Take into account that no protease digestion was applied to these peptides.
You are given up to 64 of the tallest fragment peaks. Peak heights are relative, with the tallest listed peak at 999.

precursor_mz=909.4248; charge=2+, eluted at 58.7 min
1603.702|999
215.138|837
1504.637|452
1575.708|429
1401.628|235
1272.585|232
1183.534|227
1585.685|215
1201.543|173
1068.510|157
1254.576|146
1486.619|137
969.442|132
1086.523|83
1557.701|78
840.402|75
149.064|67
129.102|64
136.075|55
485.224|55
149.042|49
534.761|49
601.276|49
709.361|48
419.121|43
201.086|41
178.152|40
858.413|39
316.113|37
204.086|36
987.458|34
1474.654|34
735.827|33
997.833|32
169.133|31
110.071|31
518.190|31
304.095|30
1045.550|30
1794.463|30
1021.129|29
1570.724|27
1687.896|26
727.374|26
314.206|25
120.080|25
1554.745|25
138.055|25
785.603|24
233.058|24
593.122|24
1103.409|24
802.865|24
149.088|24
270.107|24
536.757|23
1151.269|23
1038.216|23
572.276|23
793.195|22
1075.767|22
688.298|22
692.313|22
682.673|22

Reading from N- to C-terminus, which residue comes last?
Valine (V)

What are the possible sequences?
EPGSRVTMEVDAECVPV
Estimated confidence: high
Alternative assignments: none close

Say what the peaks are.
201.086 [internal AE], 215.138 [y(2)], 233.058 [internal EC], 304.095 [internal AEC], 314.206 [y(3)], 316.113 [internal DAE], 419.121 [internal DAEC], 485.224 [b(9)-H2O²⁺], 534.761 [b(10)-H2O²⁺], 601.276 [b(11)²⁺], 692.313 [b(13)-H2O²⁺], 709.361 [b(7)-H2O], 727.374 [b(7)], 840.402 [b(8)-H2O], 858.413 [b(8)], 969.442 [b(9)-H2O], 987.458 [b(9)], 1068.510 [b(10)-H2O], 1086.523 [b(10)], 1183.534 [b(11)-H2O], 1201.543 [b(11)], 1254.576 [b(12)-H2O], 1272.585 [b(12)], 1401.628 [b(13)], 1486.619 [b(14)-H2O], 1504.637 [b(14)], 1575.708 [a(15)], 1585.685 [b(15)-H2O], 1603.702 [b(15)]

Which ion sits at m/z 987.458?
What appears at m/z 987.458 is b(9), namely the first 9 residues (EPGSRVTME), charge 1+.

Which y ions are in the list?
y2 and y3.